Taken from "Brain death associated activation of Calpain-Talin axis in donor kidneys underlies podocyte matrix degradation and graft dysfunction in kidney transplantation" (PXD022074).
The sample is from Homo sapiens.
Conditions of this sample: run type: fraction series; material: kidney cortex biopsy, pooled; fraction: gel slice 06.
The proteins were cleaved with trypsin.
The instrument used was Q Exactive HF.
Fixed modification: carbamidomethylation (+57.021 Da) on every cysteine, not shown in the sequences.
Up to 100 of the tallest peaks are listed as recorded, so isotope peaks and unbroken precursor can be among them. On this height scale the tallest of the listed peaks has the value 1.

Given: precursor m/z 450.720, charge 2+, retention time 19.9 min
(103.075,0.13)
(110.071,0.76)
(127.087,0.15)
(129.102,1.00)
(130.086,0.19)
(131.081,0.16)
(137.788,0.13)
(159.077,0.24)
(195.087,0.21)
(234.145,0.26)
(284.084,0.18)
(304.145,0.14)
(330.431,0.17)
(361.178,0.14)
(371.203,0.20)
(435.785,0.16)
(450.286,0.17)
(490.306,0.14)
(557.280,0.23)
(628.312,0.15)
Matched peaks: y2 +SK = 234.145, y3 +H = 371.203, y4 +W = 557.280, y5 +A = 628.312, b2 +TG = 159.077, y1-H2O = 129.102, y1-NH3 = 130.086, a2 = 131.081, immonium H = 110.071
Candidate: TGNAWHSK
Reliability: 99%
Cleavages seen: 5 of 7 | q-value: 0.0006 | Protein's organism: Homo sapiens